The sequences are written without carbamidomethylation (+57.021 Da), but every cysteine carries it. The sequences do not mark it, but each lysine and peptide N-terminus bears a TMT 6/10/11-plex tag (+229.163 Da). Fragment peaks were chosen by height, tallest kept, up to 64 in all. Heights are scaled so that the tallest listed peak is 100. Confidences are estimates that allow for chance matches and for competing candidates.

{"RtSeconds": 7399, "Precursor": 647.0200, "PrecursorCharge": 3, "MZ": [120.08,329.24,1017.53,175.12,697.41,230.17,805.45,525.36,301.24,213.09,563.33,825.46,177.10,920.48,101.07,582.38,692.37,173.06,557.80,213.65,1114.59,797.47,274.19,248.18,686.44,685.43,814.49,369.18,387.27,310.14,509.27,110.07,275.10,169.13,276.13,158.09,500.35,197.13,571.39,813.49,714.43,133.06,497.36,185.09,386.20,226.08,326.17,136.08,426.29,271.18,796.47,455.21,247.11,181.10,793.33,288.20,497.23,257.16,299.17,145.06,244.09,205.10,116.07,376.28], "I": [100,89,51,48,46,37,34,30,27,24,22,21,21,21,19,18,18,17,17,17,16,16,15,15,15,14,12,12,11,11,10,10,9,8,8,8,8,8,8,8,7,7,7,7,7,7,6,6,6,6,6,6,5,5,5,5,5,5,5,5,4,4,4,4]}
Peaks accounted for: 175.12 (y1 +R), 288.20 (y2 +I), 563.33 (y4 +FQ), 692.37 (y5 +E), 805.45 (y6 +I), 920.48 (y7 +D), 1017.53 (y8 +P), 509.27 (y8^2), 1114.59 (y9 +P), 557.80 (y9^2), 329.24 (b1 +V), 426.29 (b2 +P), 525.36 (b3 +V), 582.38 (b4 +G), 697.41 (b5 +D), 825.46 (b6 +Q), 158.09 (y1-NH3), 271.18 (y2-NH3), 301.24 (a1), 497.36 (a3), 797.47 (a6), 145.06 (internal GD-CO), 169.13 (internal PV-CO), 173.06 (internal GD), 185.09 (internal PD-CO), 197.13 (internal PV), 213.09 (internal PD), 244.09 (internal DQ), 276.13 (internal FQ), 310.14 (internal PPD), 326.17 (internal PDI), 369.18 (internal PVGD), 455.21 (internal PDIE), 497.23 (internal PVGDQ), 101.07 (immonium Q), 120.08 (immonium F), 230.17 (cleaved tag)
Best candidate: VPVGDQPPDIEFQIR - very strong, 99%
Mods: only the fixed ones; Elemental formula: C85[13C]4H140N21[15N]O26; Monoisotopic mass: 1938.0414 Da; Matched intensity: 77%; Cleavages seen: 13 of 14; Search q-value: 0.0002; Taxon: Mus musculus

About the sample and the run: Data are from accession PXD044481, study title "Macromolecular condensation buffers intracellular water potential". Taxonomy: Mus musculus. Recorded for this sample: material: primary lung fibroblasts; tmt channels: control, hypoosmotic, hyperosmotic, low temperature, high temperature (duplicates) mixed in one run. Enzyme: trypsin. The instrument was Q Exactive, and the fragmentation method was HCD.